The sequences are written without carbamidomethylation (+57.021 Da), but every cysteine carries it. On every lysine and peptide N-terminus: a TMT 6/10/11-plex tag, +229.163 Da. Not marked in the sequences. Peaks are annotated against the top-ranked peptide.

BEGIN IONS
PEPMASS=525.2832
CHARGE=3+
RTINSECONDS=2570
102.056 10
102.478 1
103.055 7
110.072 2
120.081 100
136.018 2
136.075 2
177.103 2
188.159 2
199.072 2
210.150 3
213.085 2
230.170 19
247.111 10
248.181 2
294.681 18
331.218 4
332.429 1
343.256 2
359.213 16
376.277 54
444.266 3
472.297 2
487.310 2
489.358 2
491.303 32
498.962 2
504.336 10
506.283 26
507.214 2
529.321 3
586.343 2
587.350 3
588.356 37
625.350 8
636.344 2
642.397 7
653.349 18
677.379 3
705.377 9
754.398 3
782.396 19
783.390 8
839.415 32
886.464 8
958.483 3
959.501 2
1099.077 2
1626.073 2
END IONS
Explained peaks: 376.277 is y1, 491.303 is y2, 588.356 is y3, 294.681 is y3 2+, 359.213 is b1, 506.283 is b2, 653.349 is b3, 782.396 is b4, 839.415 is b5, 331.218 is a1, 625.350 is a3, 754.398 is a4, 213.085 is int(PD), 102.056 is immonium E, 120.081 is immonium F, 230.170 is whole tag
Likeliest peptide: EFFEGFPDK (secure)
Modified residues: only the fixed ones
Explained intensity: 78%
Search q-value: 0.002
Taxon: Homo sapiens
Precursor neutral mass: 1572.828 Da
Termini: one end was not made by the enzyme
Order taken from the database: none

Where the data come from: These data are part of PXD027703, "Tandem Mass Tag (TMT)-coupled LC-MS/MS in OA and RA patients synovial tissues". This sample is of Homo sapiens origin. The sample: run type: fraction series; material: synovial tissue; mixed groups: rheumatoid arthritis pools and osteoarthritis pools; extract: high pH reversed-phase peptide fraction. The digestion used trypsin. Data were collected with HCD fragmentation on Q Exactive.